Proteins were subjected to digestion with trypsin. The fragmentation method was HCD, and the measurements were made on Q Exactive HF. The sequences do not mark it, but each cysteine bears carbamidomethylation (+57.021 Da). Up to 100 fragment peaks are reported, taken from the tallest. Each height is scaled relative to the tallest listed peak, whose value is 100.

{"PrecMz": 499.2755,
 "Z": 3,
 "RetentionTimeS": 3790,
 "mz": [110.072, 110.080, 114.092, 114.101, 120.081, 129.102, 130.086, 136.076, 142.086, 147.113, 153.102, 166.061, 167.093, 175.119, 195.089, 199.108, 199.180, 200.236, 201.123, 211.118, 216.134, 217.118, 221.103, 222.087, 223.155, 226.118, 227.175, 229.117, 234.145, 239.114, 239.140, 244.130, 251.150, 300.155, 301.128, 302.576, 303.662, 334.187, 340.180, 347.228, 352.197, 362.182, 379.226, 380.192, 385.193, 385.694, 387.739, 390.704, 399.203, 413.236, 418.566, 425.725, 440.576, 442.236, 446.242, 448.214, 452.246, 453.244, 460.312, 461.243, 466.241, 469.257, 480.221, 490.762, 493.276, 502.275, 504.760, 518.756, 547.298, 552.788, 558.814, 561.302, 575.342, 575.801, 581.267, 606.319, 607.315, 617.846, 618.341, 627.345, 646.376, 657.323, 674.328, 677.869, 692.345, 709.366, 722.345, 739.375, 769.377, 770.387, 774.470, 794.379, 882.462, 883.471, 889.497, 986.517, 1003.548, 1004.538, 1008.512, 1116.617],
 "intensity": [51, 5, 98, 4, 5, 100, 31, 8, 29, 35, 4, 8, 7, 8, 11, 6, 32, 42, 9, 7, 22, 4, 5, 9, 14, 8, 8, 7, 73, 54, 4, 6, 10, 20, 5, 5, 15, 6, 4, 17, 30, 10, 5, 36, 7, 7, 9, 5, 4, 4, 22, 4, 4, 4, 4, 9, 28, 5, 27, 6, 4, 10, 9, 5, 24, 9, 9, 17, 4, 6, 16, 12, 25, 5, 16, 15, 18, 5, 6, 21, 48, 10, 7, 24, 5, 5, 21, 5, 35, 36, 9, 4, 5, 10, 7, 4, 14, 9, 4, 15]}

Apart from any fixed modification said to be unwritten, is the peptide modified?
Yes. Mods: acetylation on the N-terminus.

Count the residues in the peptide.
The peptide has 13 residues.

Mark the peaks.
147.113 [y1], 234.145 [y2], 347.228 [y3], 460.312 [y4], 575.342 [y5], 646.376 [y6], 774.470 [y7], 387.739 [y7++], 889.497 [y8], 1003.548 [y9], 502.275 [y9++], 1116.617 [y10], 558.814 [y10++], 627.345 [y11++], 418.566 [y11+++], 677.869 [y12++], 452.246 [y12+++], 142.086 [b1], 380.192 [b3], 493.276 [b4], 607.315 [b5], 722.345 [b6], 425.725 [b7++], 461.243 [b8++], 518.756 [b9++], 129.102 [y1-H2O], 130.086 [y1-NH3], 216.134 [y2-H2O], 217.118 [y2-NH3], 379.226 [y7-NH3++], 986.517 [y9-NH3], 618.341 [y11-H2O++], 362.182 [b3-H2O], 114.092 [a1], 352.197 [a3], 199.180 [int. LL-CO], 201.123 [int. LS], 211.118 [int. TH-CO], 221.103 [int. TH-H2O], 223.155 [int. HI-CO], 227.175 [int. LL], 229.117 [int. DL], 239.114 [int. TH], 244.130 [int. DK], 251.150 [int. HI], 300.155 [int. ADL], 413.236 [int. ADLL], 466.241 [int. THIN], 480.221 [int. HIND], 110.072 [immonium H]

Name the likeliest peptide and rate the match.
(ac)-VTHINDKADLLSK
Conf.: 0.99
Competing matches: none